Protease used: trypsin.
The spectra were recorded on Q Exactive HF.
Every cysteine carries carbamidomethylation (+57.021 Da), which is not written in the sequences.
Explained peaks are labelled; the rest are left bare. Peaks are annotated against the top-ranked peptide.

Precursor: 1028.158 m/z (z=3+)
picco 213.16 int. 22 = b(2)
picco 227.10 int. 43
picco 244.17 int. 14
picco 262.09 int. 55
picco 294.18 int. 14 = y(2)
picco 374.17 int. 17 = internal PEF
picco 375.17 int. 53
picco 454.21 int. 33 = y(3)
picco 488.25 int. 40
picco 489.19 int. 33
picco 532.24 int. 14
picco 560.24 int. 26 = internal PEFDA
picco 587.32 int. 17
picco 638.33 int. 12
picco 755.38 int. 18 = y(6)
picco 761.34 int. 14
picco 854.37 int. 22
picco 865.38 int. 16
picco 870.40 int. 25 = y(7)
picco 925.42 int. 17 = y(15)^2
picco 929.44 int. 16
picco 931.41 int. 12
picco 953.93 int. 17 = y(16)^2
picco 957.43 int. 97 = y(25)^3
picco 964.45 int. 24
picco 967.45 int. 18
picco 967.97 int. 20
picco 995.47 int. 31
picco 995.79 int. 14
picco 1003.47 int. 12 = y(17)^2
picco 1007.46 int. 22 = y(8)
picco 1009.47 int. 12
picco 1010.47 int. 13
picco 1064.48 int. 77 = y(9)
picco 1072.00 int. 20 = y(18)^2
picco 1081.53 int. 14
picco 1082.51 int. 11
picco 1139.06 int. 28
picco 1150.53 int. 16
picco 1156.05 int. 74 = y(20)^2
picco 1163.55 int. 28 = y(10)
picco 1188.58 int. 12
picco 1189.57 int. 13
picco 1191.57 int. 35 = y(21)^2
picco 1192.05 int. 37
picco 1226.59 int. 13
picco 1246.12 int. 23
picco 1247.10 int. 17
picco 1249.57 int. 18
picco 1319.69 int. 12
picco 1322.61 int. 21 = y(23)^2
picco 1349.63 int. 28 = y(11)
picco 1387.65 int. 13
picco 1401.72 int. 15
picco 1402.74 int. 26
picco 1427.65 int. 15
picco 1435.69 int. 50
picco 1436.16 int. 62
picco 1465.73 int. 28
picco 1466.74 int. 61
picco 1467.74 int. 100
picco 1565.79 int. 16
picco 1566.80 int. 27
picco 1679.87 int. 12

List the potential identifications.
VLPEFDAPAHVGEGWQWVGHDTTVCFK (0.99)